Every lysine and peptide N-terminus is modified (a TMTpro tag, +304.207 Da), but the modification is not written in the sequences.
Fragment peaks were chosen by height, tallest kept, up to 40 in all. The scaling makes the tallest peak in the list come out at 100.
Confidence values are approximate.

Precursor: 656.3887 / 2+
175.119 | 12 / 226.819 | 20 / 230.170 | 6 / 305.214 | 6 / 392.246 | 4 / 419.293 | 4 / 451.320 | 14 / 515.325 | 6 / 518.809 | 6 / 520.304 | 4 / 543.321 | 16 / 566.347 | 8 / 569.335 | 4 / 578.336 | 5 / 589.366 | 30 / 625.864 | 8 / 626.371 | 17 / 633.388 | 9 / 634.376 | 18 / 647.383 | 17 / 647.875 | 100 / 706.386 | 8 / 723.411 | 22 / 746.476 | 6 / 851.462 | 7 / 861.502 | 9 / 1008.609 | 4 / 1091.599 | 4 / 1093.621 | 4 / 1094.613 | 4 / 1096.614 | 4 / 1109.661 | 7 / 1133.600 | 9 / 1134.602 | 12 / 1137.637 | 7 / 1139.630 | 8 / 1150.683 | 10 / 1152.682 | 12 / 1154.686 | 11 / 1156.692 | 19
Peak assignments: 175.119 [y1]; 305.214 [intact tag]; 518.809 [b6²⁺]; 569.335 [b7²⁺]; 589.366 [y5]; 647.383 [p-H2O²⁺]; 647.875 [p-NH3²⁺]; 706.386 [b3-NH3]; 723.411 [b3]; 851.462 [y7]
Top hit: RFDVTLTR, probability 98%
Monoisotopic mass: 1310.7631 Da; Mass error: -0.2 ppm; Explained intensity: 44%; Bonds covered: 4 of 7; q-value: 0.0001; Organism: Bdellovibrio bacteriovorus; Neutral mass: 1310.763 Da; Residues whose order the peaks leave open: F2-D3, V4-L6

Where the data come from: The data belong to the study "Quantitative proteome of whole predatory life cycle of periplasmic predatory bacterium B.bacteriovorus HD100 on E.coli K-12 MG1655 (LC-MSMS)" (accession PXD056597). Species: Bdellovibrio bacteriovorus HD100. Sample conditions: strain: HD100 and K-12 MG1655; material: cell pellet; genotype: wild type; medium: Ca/HEPES buffer. The digesting enzyme was trypsin. Measurements were performed with Orbitrap Fusion Lumos as the instrument.